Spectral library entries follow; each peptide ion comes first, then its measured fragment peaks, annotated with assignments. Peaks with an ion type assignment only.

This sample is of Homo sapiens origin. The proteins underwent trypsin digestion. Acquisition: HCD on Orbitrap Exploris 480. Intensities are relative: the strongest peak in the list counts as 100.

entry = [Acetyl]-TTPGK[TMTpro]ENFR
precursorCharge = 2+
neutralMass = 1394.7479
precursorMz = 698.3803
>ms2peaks
- 112.087 ... 18 (immonium R-NH3)
- 120.081 ... 23 (immonium F)
- 175.119 ... 100 (y_1+)
- 227.102 ... 21 (b_2-H2O+)
- 305.160 ... 11 (y_2-NH3+)
- 305.213 ... 38 (cleaved tag)
- 322.187 ... 12 (y_2+)
- 419.202 ... 13 (y_3-NH3+)
- 436.229 ... 41 (y_3+)
- 567.814 ... 19 (y_7-NH3++)
- 576.327 ... 73 (y_7++)
- 618.337 ... 14 (y_8-NH3++)
- 626.852 ... 31 (y_8++)
- 689.371 ... 18 (prec-H2O++)
- 1054.591 ... 14 (y_6+)
- 1134.619 ... 17 (y_7-NH3+)
- 1151.647 ... 51 (y_7+)
END
How sure: 99%

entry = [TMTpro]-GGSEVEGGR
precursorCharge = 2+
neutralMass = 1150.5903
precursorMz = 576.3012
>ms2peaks
- 112.087 ... 24 (immonium R-NH3)
- 157.108 ... 7 (y_1-H2O+)
- 158.092 ... 37 (y_1-NH3+)
- 175.119 ... 100 (y_1+)
- 215.113 ... 12 (y_2-NH3+)
- 272.134 ... 17 (y_3-NH3+)
- 289.161 ... 79 (y_3+)
- 305.214 ... 23 (cleaved tag)
- 362.234 ... 8 (b_1+)
- 401.176 ... 9 (y_4-NH3+)
- 418.203 ... 11 (y_4+)
- 419.256 ... 10 (b_2+)
- 506.288 ... 8 (b_3+)
- 517.272 ... 30 (y_5+)
- 567.294 ... 7 (prec-H2O++)
- 607.334 ... 11 (a_4+)
- 635.331 ... 68 (b_4+)
- 733.343 ... 7 (y_7+)
- 734.400 ... 26 (b_5+)
- 790.368 ... 11 (y_8+)
- 835.440 ... 9 (a_6+)
- 863.440 ... 39 (b_6+)
END
How sure: 99%

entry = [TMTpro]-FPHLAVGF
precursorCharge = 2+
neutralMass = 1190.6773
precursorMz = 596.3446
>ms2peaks
- 110.071 ... 65 (immonium H)
- 120.081 ... 11 (immonium F)
- 166.086 ... 5 (y_1+)
- 185.128 ... 10 (int LA)
- 207.124 ... 5 (int PH-CO)
- 223.107 ... 10 (y_2+)
- 235.119 ... 8 (int PH)
- 305.214 ... 6 (cleaved tag)
- 400.242 ... 51 (b_4++)
- 424.287 ... 5 (a_1+)
- 435.761 ... 35 (b_5++)
- 452.281 ... 100 (b_1+)
- 485.293 ... 5 (b_6++)
- 549.335 ... 49 (b_2+)
- 658.399 ... 9 (a_3+)
- 686.393 ... 40 (b_3+)
- 799.474 ... 4 (b_4+)
END
How sure: 98%